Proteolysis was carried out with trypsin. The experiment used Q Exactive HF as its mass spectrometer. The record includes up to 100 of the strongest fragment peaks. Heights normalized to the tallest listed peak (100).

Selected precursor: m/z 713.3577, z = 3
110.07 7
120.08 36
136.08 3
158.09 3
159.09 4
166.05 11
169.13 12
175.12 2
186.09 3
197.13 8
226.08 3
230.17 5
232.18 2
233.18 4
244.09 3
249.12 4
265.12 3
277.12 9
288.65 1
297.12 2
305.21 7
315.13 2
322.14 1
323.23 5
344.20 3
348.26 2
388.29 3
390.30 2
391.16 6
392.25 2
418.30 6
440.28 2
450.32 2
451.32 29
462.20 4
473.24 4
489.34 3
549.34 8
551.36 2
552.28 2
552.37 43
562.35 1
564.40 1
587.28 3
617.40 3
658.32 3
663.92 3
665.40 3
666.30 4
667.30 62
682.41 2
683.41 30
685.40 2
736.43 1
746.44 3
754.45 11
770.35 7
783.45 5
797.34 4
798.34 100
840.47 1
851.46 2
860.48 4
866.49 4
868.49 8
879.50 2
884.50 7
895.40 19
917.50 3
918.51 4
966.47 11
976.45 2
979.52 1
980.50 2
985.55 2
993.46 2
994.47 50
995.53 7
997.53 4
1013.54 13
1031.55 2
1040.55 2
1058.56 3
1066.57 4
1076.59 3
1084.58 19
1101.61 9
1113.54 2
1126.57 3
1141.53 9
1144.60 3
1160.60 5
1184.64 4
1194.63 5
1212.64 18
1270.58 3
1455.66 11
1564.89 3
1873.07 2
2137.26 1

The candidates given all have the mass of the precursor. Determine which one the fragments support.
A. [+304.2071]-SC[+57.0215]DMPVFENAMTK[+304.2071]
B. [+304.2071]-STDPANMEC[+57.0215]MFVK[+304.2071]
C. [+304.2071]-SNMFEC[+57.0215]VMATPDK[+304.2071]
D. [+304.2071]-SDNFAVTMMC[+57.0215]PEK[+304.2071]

Option A.

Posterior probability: 99%
Peak assignments: 798.34: b(4), 667.30: b(3), 994.47: b(6), 552.37: y(2), 120.08: immonium F, 683.41: y(3), 451.32: y(1), 895.40: b(5), 169.13: internal-PV-CO, 966.47: a(6), 1455.66: b(10), 754.45: y(4), 277.12: internal-FE, 1141.53: b(7), 868.49: y(5), 197.13: internal-PV, 770.35: a(4), 305.21: tag ion, 391.16: internal-FEN, 473.24: internal-PVFE, 462.20: internal-FENA, 249.12: internal-FE-CO, 997.53: y(6), 665.40: y(3)-H2O, 1144.60: y(7), 1270.58: b(8), 344.20: internal-PVF, 658.32: internal-PVFENA, 244.09: internal-EN, 158.09: internal-NA-CO, 186.09: internal-NA, 226.08: internal-EN-H2O, 587.28: internal-PVFEN, 315.13: internal-ENA, 851.46: y(5)-NH3, 392.25: b(1), 980.50: y(6)-NH3, 976.45: b(6)-H2O, 552.28: b(2), 1113.54: a(7), 297.12: internal-ENA-H2O, 979.52: y(6)-H2O, 736.43: y(4)-H2O